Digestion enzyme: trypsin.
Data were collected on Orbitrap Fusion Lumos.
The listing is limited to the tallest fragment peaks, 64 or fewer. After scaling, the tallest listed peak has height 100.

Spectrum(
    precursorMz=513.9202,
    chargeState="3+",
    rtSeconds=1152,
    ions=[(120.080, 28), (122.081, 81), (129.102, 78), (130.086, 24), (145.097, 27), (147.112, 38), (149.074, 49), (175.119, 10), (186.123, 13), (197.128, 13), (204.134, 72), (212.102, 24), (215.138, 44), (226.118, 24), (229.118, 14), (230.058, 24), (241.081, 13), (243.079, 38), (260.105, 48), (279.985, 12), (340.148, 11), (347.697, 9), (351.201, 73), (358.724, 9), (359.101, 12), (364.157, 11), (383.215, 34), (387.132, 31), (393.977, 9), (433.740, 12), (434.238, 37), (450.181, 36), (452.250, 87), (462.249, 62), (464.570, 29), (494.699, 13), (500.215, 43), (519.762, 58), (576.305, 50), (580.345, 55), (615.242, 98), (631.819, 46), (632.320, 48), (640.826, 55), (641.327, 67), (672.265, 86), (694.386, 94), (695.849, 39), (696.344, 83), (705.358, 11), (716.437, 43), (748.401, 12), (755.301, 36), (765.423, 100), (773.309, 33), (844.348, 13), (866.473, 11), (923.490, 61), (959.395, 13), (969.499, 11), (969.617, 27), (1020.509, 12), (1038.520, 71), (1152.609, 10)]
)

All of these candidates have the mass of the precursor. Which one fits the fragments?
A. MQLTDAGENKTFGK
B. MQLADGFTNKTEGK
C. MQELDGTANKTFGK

Answer: C, MQELDGTANKTFGK.

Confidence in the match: 99%
Peak assignments:
| m/z | ion |
|---|---|
| 147.112 | y1 |
| 204.134 | y2 |
| 351.201 | y3 |
| 452.250 | y4 |
| 580.345 | y5 |
| 694.386 | y6 |
| 347.697 | y6 2+ |
| 765.423 | y7 |
| 383.215 | y7 2+ |
| 866.473 | y8 |
| 433.740 | y8 2+ |
| 923.490 | y9 |
| 462.249 | y9 2+ |
| 1038.520 | y10 |
| 519.762 | y10 2+ |
| 576.305 | y11 2+ |
| 640.826 | y12 2+ |
| 260.105 | b2 |
| 129.102 | y1-H2O |
| 130.086 | y1-NH3 |
| 186.123 | y2-H2O |
| 434.238 | y4-H2O |
| 748.401 | y7-NH3 |
| 1020.509 | y10-H2O |
| 631.819 | y12-H2O 2+ |
| 695.849 | y13-H2O 2+ |
| 696.344 | y13-NH3 2+ |
| 243.079 | b2-NH3 |
| 229.118 | int LD |
| 120.080 | imm. F |
| 632.320 | y12-H2O 2+ 13C |
| 641.327 | y12 2+ 13C |